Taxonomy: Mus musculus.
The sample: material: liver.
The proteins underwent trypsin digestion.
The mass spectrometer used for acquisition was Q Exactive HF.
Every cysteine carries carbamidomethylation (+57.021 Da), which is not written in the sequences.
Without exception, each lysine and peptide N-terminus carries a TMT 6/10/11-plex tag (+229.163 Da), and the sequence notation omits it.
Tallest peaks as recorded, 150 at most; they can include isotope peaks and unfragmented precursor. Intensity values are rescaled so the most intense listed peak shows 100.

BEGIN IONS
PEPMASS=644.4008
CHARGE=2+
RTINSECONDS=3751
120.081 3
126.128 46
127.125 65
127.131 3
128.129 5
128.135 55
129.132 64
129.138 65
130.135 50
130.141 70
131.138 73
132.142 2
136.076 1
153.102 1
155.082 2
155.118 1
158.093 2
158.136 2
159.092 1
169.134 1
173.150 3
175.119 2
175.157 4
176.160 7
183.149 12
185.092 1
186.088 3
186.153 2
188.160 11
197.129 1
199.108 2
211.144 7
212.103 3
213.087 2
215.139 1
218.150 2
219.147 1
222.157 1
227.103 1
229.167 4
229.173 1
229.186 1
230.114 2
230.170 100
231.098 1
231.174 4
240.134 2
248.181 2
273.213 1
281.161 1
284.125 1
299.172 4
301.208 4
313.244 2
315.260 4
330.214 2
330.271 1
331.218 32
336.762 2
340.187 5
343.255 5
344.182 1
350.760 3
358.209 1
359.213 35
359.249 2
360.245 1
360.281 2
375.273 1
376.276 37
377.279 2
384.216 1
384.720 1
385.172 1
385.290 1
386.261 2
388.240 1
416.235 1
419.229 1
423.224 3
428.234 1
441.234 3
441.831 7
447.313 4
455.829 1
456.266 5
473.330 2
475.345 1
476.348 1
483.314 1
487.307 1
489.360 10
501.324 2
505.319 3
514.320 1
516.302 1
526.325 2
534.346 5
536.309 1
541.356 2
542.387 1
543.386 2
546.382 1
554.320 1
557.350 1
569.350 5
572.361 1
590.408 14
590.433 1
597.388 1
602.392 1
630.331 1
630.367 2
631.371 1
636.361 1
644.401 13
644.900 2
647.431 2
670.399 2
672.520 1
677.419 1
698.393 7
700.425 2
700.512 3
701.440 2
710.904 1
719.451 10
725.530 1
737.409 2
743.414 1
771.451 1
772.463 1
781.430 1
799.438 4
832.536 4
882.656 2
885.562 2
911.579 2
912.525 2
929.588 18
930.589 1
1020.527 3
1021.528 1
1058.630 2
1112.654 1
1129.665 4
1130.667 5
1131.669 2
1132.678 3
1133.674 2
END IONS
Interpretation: EPLETLK - very strong
Mods: only the fixed ones
Formula: C53[13C]8H104N10[15N]2O17
Calculated monoisotopic mass: 1286.7851 Da
Precursor error: +1.5 ppm
Share of listed intensity explained: 82%
Backbone bonds with an ion: 6 of 6
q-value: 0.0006
Observed mass: 1286.787 Da
Annotated peaks:
intact tag: 230.17
reporter: 131.14
reporter: 130.14
reporter: 129.14
reporter: 127.13
reporter: 129.13
reporter: 128.14
reporter: 130.14
reporter: 126.13
y1: 376.28
b1: 359.21
a1: 331.22
y6: 929.59
y3: 590.41
parent 2+: 644.40
PL-CO internal: 183.15
y2: 489.36
y4: 719.45
b4: 698.39
PL internal: 211.14
PLE internal: 340.19
reporter: 128.13
b3: 569.35
b2: 456.27
b5: 799.44
intact tag isotope: 231.17
y5: 832.54
reporter: 127.13
PLET internal: 441.23
a3: 541.36
y6-H2O: 911.58
reporter isotope: 132.14
a4: 670.40
y1 isotope: 377.28
y4-H2O: 701.44
b6: 912.53
parent 2+ isotope: 644.90
y1-NH3: 359.25
ET-H2O internal: 213.09
y6 isotope: 930.59
TL-H2O internal: 197.13
ET internal: 231.10
b5-H2O: 781.43
LET internal: 344.18
PLETL internal: 554.32
TL internal: 215.14
a5: 771.45